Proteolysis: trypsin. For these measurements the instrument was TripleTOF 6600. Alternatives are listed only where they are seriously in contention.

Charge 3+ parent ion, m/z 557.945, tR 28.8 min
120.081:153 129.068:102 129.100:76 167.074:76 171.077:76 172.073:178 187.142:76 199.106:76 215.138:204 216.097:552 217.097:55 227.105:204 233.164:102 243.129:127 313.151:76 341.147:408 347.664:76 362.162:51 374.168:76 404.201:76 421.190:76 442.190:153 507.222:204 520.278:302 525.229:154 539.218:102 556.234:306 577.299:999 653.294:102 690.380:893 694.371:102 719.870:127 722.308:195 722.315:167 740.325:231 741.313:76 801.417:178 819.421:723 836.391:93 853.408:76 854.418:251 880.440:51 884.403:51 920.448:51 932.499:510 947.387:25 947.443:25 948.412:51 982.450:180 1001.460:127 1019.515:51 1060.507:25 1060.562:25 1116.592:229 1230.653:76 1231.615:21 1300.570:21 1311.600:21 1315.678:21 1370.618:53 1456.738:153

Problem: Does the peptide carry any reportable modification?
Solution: No reportable modification.

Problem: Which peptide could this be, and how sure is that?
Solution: TNPENPSIELGPEFK
Confidence: almost certain
Other candidates: nothing close

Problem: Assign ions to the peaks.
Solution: 520.278 y4; 577.299 y5; 690.380 y6; 819.421 y7; 932.499 y8; 1116.592 y10; 1230.653 y11; 1456.738 y13; 216.097 b2; 313.151 b3; 442.190 b4; 556.234 b5; 653.294 b6; 740.325 b7; 853.408 b8; 982.450 b9; 801.417 y7-H2O; 719.870 y13-H2O²⁺; 539.218 b5-NH3; 722.308 b7-H2O; 836.391 b8-NH3; 1231.615 b12-H2O; 199.106 internal PE-CO; 227.105 internal PE; 341.147 internal NPE; 525.229 internal PENPS; 120.081 immonium F

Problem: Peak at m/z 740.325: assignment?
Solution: m/z: 740.325 | Ion: b7 | Description: the first 7 residues (TNPENPS), charge 1+

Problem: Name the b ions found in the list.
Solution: b2, b3, b4, b5, b6, b7, b8 and b9.

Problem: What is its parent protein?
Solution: UTP--glucose-1-phosphate uridylyltransferase (LOC101489484, A0A1S2XKM3), residues 388 to 402.

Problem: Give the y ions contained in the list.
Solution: y4, y5, y6, y7, y8, y10, y11 and y13.